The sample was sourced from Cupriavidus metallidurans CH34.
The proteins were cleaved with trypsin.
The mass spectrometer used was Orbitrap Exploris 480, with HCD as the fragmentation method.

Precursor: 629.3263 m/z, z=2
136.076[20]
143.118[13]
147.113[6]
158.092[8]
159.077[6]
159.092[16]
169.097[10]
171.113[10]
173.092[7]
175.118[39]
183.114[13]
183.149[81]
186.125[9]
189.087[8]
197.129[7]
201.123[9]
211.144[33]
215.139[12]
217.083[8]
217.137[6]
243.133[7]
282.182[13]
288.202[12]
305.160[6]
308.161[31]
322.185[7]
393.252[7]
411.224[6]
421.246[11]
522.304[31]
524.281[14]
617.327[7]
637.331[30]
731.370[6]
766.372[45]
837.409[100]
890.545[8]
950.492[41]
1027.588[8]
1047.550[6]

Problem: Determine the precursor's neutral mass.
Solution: From (m/z − 1.00728) × 2 we get 1256.638 Da.

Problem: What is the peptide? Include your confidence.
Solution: (pyro)-QVPLAEDSIFR
Chance of being right: 99%
Other possibilities: n/a

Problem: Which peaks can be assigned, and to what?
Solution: 158.09 is y1-NH3 | 175.12 is y1 | 183.11 is a2 | 183.15 is internal PL-CO | 197.13 is internal VP | 201.12 is internal SI | 211.14 is internal PL | 282.18 is internal PLA | 305.16 is y2-NH3 | 308.16 is b3 | 322.19 is y2 | 393.25 is a4 | 411.22 is internal PLAE | 421.25 is b4 | 522.30 is y4 | 524.28 is y9(2+) | 637.33 is y5 | 766.37 is y6 | 837.41 is y7 | 950.49 is y8 | 1047.55 is y9

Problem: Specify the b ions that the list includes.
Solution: b3 and b4.

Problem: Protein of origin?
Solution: Beta-lactamase family protein (Rmet_5786, Q1LB31), residues 60 to 70.

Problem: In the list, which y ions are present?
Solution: y1, y2, y4, y5, y6, y7, y8 and y9.